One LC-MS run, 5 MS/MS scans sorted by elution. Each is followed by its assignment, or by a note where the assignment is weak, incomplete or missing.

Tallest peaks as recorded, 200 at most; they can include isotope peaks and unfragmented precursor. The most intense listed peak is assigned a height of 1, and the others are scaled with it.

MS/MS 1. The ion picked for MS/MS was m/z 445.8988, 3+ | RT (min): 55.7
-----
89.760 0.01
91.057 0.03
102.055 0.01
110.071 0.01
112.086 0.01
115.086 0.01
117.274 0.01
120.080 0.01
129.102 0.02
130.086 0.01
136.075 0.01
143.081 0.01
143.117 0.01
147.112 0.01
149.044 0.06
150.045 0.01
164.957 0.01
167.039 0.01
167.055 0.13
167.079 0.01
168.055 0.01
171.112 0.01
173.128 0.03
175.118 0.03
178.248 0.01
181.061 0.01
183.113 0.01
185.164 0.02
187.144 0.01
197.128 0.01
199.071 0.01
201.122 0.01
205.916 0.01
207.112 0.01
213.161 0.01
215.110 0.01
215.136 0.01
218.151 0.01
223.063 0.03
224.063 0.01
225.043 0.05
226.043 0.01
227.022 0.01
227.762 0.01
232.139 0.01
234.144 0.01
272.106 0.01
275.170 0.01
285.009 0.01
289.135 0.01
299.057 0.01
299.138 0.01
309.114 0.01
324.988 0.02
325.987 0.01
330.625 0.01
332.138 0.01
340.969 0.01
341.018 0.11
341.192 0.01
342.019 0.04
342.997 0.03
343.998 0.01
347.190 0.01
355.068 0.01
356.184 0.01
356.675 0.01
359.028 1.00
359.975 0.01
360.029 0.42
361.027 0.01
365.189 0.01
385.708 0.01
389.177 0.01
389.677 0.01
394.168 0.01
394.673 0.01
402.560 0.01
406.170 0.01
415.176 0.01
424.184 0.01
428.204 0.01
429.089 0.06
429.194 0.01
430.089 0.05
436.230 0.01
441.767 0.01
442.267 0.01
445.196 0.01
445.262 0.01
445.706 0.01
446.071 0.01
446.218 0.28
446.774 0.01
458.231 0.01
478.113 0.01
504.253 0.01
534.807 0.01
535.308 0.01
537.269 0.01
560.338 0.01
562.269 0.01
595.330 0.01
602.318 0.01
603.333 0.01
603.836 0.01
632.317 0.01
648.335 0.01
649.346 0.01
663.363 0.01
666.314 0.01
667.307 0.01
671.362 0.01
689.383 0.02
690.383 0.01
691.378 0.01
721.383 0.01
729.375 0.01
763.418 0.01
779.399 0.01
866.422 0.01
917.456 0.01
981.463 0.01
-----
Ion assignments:
m/z 147.112: y1 +K
m/z 537.269: y4 +DM[Oxidation]K
m/z 666.314: y5 +E
m/z 779.399: y6 +I
m/z 866.422: y7 +S
m/z 981.463: y8 +D
m/z 562.269: y10++ +AA
m/z 213.161: b2 +LV
m/z 129.102: y1-H2O
m/z 130.086: y1-NH3
m/z 602.318: y5-CH4SO
m/z 917.456: y8-CH4SO
m/z 185.164: a2
m/z 102.055: imm. E
Peptide candidates: {"LVAADSIEDM[Oxidation]KK": "60%", "anything else": "40%"}

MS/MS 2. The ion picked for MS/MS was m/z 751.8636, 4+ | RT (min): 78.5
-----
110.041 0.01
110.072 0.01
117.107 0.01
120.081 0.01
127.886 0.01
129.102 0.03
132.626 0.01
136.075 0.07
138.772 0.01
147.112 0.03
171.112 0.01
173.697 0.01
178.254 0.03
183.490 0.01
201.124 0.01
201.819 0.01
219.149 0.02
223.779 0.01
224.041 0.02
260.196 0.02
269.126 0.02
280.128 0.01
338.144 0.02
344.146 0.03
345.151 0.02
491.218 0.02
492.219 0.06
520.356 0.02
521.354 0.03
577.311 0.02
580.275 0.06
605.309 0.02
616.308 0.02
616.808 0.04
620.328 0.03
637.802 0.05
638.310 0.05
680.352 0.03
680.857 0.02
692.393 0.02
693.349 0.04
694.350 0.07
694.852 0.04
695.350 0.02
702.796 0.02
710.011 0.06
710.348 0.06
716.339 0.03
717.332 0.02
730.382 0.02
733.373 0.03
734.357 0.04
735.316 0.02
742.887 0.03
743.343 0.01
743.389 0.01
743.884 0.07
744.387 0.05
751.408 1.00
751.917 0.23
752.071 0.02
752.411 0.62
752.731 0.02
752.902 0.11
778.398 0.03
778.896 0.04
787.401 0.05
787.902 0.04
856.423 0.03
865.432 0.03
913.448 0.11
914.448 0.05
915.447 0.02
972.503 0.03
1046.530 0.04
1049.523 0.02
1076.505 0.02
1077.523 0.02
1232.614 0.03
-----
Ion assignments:
m/z 147.112: y1 +K
m/z 580.275: y6
m/z 693.349: y7 +L
m/z 856.423: y8 +Y
m/z 913.448: y9 +G
m/z 1076.505: y10 +Y
m/z 716.339: y14++
m/z 637.802: b12++
m/z 694.350: b13++ +I
m/z 743.884: b14++ +V
m/z 787.401: b15++ +S
m/z 129.102: y1-H2O
m/z 605.309: b6-NH3
m/z 778.398: b15-H2O++
m/z 778.896: b15-NH3++
m/z 1232.614: b24-H2O++
m/z 171.112: internal-LG
m/z 269.126: internal-PGN
m/z 110.072: imm. H
m/z 120.081: imm. F
m/z 136.075: imm. Y
m/z 638.310: b12++ isotope
m/z 694.852: b13++ isotope
m/z 695.350: b13++ 2nd isotope
m/z 744.387: b14++ isotope
m/z 787.902: b15++ isotope
m/z 914.448: y9 isotope
m/z 915.447: y9 2nd isotope
Peptide candidates: {"KGDAIHHGHSYAIVSPGNSYGYLGGGFDK": "90%"}

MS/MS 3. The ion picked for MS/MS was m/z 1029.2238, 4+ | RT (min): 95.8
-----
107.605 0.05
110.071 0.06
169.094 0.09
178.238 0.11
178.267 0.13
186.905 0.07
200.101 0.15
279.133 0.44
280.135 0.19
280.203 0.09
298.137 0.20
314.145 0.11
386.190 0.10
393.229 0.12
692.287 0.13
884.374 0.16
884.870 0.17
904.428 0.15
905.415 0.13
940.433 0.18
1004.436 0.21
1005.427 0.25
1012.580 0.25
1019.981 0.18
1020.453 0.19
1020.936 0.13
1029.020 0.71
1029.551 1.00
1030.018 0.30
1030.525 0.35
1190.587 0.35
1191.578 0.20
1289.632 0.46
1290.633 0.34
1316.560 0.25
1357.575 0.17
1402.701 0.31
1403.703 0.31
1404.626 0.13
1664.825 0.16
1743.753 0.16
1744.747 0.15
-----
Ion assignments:
m/z 1004.436: y10
m/z 884.374: y16++
m/z 1005.427: y18++ +NQ
m/z 386.190: b3 +[+42.0106]-TEI
m/z 1190.587: b10
m/z 1289.632: b11 +V
m/z 1402.701: b12 +L
m/z 940.433: y10-CH4SO
m/z 1404.626: y25-NH3++
m/z 298.137: internal-PAE
m/z 692.287: internal-PEHC[+71.0371]PG
m/z 110.071: imm. H
m/z 884.870: y16++ isotope
m/z 1290.633: b11 isotope
m/z 1403.703: b12 isotope
Peptide candidates: {"[+42.0106]-TEILPHVNDEVLPAEYELNQPEPEHC[+71.0371]PGPESDM[+15.9949]AGK": "60%", "anything else": "40%"}

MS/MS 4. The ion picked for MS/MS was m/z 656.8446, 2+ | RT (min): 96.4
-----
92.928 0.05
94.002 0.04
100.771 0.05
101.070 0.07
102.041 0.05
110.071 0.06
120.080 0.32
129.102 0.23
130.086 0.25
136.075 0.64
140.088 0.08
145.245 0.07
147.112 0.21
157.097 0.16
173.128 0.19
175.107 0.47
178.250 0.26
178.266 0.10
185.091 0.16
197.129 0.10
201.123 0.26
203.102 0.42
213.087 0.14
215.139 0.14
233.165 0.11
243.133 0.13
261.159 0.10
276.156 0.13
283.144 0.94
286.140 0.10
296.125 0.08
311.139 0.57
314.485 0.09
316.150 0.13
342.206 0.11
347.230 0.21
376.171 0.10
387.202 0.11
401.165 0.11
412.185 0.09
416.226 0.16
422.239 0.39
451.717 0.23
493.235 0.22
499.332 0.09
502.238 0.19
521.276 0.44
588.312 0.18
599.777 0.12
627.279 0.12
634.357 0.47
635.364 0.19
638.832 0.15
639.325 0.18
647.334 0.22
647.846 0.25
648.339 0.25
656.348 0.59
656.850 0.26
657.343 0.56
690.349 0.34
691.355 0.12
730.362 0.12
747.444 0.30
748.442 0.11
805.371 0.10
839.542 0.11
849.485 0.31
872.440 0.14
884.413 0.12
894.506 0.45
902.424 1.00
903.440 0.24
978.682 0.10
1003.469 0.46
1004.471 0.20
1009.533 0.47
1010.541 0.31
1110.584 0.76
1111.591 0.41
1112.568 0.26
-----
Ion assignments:
m/z 147.112: y1 +K
m/z 347.230: y3 +SL
m/z 521.276: y4 +C[+71.0371]
m/z 634.357: y5 +L
m/z 747.444: y6 +L
m/z 894.506: y7 +F
m/z 1009.533: y8 +D
m/z 1110.584: y9 +T
m/z 203.102: b2 +TT
m/z 129.102: y1-H2O
m/z 130.086: y1-NH3
m/z 185.091: b2-H2O
m/z 286.140: b3-H2O
m/z 401.165: b4-H2O
m/z 175.107: a2
m/z 276.156: a3
m/z 647.846: precursor-H2O++
m/z 120.080: imm. F
m/z 635.364: y5 isotope
m/z 748.442: y6 isotope
m/z 1010.541: y8 isotope
m/z 1111.591: y9 isotope
Peptide candidates: {"TTTDFLLC[+71.0371]SLK": "90%"}

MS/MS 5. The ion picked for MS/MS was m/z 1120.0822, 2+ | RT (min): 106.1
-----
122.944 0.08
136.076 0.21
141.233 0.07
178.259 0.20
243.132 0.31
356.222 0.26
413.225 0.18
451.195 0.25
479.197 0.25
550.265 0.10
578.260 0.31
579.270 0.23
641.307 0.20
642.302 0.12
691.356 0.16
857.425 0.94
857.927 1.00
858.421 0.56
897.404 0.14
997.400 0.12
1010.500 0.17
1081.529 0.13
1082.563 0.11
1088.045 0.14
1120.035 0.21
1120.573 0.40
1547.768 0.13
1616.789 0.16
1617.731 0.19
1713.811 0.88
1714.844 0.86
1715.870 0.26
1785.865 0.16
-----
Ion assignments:
m/z 897.404: y7
m/z 1010.500: y8 +I
m/z 1081.529: y9 +A
m/z 1616.789: y13
m/z 1713.811: y14 +P
m/z 857.425: y14++
m/z 243.132: b2 +IE
m/z 356.222: b3 +L
m/z 1715.870: b15-H2O
m/z 136.076: imm. Y
m/z 857.927: y14++ isotope
m/z 858.421: y14++ 2nd isotope
Peptide candidates: {"IELVAPPYQFAIYNNFSPR": "90%"}

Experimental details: Recorded for this sample: organism: Saccharomyces cerevisiae. Proteins were digested with trypsin. Fragmentation was done with HCD.